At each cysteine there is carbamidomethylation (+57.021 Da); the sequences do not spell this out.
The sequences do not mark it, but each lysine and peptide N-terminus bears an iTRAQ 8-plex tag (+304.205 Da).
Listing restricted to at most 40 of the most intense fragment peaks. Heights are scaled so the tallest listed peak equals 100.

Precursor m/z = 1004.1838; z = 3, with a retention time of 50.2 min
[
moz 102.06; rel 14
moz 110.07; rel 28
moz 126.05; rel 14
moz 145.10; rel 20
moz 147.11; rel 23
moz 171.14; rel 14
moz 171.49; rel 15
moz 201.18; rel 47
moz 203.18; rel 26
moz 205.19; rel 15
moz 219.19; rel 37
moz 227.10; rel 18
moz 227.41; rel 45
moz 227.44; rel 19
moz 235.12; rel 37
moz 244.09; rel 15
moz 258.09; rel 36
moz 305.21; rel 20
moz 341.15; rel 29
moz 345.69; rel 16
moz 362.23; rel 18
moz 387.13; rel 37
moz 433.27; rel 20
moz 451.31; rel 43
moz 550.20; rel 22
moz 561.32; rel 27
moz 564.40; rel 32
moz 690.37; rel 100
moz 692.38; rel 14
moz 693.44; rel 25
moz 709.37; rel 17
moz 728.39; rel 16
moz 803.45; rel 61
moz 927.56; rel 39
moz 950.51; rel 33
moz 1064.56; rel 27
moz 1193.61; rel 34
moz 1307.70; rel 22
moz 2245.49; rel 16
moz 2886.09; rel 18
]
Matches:
* GAQEIFNELPCEYVEPHELK (99%)
Mods: only the fixed ones | Calculated mass: 3009.5367 Da | Precursor mass error: -2.4 ppm | Matched intensity: 51% | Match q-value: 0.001 | Neutral mass: 3009.530 Da
Fragment assignments: 451.31 y(1) +K, 564.40 y(2) +L, 693.44 y(3) +E, 927.56 y(5) +PH, 362.23 b(1) +G, 433.27 b(2) +A, 561.32 b(3) +Q, 690.37 b(4) +E, 803.45 b(5) +I, 950.51 b(6) +F, 1064.56 b(7) +N, 1193.61 b(8) +E, 235.12 internal-PH, 550.20 internal-PCEY, 102.06 Imm-E, 110.07 Imm-H

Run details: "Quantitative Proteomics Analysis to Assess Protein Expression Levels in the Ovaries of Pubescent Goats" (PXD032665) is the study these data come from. Organism(s): Capra hircus. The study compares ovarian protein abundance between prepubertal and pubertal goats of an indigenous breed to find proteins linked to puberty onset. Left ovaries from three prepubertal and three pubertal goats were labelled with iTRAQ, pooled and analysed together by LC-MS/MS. Conditions of this sample: strain: Anhui white goat; material: ovary; itraq mix: prepubertal and pubertal ovaries. The proteins underwent trypsin digestion. The mass spectrometer was Q Exactive HF.